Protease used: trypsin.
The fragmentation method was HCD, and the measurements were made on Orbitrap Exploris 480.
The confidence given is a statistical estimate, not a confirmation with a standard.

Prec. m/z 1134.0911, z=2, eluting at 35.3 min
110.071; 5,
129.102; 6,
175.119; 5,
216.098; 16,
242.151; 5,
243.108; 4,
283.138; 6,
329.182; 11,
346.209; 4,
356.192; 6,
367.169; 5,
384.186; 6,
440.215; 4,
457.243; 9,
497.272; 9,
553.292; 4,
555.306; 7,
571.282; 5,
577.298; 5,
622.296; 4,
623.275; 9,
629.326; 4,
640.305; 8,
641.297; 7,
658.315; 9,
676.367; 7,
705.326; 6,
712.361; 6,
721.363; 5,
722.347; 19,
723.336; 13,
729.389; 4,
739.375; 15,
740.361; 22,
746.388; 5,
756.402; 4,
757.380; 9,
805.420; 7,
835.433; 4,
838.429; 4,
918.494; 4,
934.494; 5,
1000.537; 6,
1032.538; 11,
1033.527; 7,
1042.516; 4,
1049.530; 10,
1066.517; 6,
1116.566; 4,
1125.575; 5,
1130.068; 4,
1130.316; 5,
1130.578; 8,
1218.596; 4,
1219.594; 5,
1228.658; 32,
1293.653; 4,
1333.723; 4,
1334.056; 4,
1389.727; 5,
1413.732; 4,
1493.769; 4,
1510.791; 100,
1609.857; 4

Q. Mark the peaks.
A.
m/z 1510.791: y14
m/z 1228.658: y11
m/z 740.361: b7-NH3
m/z 216.098: b2
m/z 739.375: b7-H2O
m/z 329.182: b3
m/z 1032.538: y9
m/z 457.243: b4
m/z 757.380: b7
m/z 658.315: b6
m/z 640.305: b6-H2O
m/z 676.367: y6
m/z 283.138: int PGQ
m/z 129.102: y1-H2O
m/z 356.192: int NLQ
m/z 242.151: int LQ
m/z 571.282: b5
m/z 1125.575: prec-NH3^2
m/z 577.298: y5
m/z 243.108: int QN
m/z 1493.769: y14-NH3
m/z 1413.732: y13
m/z 729.389: a7
m/z 440.215: b4-NH3
m/z 918.494: y8
m/z 1609.857: y15

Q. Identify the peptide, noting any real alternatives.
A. TNLQNSVPGQPVNLEVDMLAK - 99%